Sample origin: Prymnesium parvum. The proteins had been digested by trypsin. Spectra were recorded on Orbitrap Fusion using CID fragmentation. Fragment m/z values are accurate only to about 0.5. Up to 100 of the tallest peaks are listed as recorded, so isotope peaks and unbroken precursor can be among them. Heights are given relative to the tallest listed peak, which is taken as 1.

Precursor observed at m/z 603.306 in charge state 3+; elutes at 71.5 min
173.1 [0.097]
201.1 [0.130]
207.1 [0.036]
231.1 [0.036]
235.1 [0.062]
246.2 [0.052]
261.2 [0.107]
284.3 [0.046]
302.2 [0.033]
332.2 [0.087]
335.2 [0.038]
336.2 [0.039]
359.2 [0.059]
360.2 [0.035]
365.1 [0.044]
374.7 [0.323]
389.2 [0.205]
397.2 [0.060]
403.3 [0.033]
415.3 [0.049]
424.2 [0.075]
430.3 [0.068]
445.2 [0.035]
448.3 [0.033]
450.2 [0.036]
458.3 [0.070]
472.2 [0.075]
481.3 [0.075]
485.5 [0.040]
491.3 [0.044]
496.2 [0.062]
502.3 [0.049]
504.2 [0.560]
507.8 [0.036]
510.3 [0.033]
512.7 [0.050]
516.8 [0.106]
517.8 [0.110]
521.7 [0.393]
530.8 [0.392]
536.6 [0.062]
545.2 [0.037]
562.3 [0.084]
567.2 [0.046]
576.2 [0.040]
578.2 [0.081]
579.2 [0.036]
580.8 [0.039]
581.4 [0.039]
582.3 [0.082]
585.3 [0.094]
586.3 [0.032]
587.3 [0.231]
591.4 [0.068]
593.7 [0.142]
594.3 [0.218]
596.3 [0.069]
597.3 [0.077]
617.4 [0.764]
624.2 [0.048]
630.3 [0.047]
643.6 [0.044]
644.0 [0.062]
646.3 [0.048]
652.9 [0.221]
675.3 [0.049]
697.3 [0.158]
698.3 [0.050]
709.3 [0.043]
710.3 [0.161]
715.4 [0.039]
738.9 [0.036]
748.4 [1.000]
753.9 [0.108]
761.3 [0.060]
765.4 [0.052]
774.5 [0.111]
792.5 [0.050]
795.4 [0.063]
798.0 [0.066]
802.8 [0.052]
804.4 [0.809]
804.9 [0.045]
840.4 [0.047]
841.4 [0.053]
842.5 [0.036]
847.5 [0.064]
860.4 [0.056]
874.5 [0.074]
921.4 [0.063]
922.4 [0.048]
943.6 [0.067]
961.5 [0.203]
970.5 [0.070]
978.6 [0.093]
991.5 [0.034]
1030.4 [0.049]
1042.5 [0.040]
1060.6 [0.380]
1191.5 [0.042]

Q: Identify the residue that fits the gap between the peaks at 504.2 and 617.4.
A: A difference of 113.2 is observed; it matches leucine or isoleucine (L/I), residue mass 113.1.

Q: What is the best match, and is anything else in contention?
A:
  SITISKDDTVMLDGAGGK, 99%

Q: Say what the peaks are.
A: 173.1 a2; 201.1 b2; 261.2 y3; 302.2 b3; 332.2 y4; 374.7 y8^2; 389.2 y5; 415.3 b4; 424.2 y9^2; 481.3 b9^2; 502.3 b5; 504.2 y6; 521.7 b10-H2O^2; 530.8 b10^2; 587.3 b11-H2O^2; 617.4 y7; 630.3 b6; 652.9 b12^2; 697.3 y14^2; 710.3 b13^2; 738.9 b14^2; 748.4 y8; 753.9 y15^2; 774.5 b15^2; 804.4 y16^2; 847.5 y9; 860.4 b8; 961.5 b9; 1060.6 b10